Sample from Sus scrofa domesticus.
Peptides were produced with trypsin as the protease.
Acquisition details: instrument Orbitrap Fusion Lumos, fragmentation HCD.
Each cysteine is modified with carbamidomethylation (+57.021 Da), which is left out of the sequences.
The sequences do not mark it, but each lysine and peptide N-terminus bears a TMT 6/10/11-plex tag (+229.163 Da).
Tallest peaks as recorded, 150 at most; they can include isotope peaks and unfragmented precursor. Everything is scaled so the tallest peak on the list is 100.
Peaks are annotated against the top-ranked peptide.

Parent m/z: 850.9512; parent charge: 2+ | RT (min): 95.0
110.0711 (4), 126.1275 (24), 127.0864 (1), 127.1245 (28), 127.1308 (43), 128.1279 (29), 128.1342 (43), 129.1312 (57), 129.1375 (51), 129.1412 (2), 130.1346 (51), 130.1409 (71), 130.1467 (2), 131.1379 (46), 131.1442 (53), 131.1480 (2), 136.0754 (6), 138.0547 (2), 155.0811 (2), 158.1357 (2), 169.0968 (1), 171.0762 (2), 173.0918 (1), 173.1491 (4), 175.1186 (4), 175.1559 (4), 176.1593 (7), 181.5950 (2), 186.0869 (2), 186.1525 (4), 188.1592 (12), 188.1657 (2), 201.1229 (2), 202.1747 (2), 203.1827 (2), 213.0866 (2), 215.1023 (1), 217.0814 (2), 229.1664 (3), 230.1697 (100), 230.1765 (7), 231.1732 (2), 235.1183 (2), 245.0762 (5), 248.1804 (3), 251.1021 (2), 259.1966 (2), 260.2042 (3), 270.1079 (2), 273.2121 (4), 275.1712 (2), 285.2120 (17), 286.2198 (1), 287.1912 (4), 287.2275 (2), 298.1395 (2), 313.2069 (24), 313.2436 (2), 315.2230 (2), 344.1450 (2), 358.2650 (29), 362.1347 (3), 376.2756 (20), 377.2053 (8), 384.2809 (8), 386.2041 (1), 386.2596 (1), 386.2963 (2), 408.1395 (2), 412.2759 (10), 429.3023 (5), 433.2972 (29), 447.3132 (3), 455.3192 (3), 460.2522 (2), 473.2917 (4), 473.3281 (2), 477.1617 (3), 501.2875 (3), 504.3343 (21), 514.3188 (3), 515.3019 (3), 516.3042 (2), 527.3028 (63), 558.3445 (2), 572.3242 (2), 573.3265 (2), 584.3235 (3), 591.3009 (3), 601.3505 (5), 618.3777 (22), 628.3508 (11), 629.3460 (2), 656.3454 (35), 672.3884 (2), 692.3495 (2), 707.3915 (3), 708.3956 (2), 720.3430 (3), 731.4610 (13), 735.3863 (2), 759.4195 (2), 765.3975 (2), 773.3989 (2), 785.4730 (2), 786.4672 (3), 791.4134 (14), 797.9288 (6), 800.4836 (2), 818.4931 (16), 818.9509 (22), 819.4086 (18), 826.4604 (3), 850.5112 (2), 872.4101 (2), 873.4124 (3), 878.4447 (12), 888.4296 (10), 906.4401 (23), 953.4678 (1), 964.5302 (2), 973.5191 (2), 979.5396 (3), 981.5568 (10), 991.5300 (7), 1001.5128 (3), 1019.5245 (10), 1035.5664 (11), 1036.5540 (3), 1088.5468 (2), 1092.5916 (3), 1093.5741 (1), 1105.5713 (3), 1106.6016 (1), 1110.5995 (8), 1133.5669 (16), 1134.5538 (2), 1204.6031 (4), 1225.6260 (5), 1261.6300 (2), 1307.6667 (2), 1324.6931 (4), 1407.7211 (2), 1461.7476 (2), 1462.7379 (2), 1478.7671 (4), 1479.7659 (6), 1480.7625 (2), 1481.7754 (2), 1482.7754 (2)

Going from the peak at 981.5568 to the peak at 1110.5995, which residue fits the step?
A difference of 129.0427 is observed; it matches glutamate (E), residue mass 129.0426.

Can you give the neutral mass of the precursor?
The value is 1699.888 Da, the product of (m/z − 1.00728) and 2.

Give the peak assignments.
126.1275  reporter
127.1245  reporter
127.1308  reporter
128.1279  reporter
128.1342  reporter
129.1312  reporter
129.1375  reporter
129.1412  reporter
130.1346  reporter
130.1409  reporter
130.1467  reporter
131.1379  reporter
131.1442  reporter
131.1480  reporter
136.0754  immonium Y
230.1697  tag ion
231.1732  tag ion isotope
344.1450  internal VDE
358.2650  y1-H2O
376.2756  y1
377.2053  b1
386.2041  internal SLNA
408.1395  internal DEY
412.2759  b2-CH4SO
433.2972  y2
504.3343  y3
527.3028  b3-CH4SO
591.3009  b3
601.3505  y4-NH3
618.3777  y4
656.3454  b4-CH4SO
692.3495  a4
720.3430  b4
731.4610  y5
800.4836  y6-H2O
818.4931  y6
818.9509  precursor-CH4SO(2+)
819.4086  b5-CH4SO
906.4401  b6-CH4SO
964.5302  y7-NH3
981.5568  y7
1019.5245  b7-CH4SO
1092.5916  y8-H2O
1093.5741  y8-NH3
1110.5995  y8
1133.5669  b8-CH4SO
1204.6031  b9-CH4SO
1225.6260  y9
1261.6300  b10-CH4SO
1307.6667  y10-NH3
1324.6931  y10

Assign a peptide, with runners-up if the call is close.
M[+15.9949]VDEYSLNAGK 99%

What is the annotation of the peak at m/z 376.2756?
m/z 376.2756 is due to y1, that is, the last residue (K), charge 1+.

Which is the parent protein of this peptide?
Hexokinase-2 (HKDC1, A0A8D0YV73), residues 828 to 838 (shared; other genes: 12).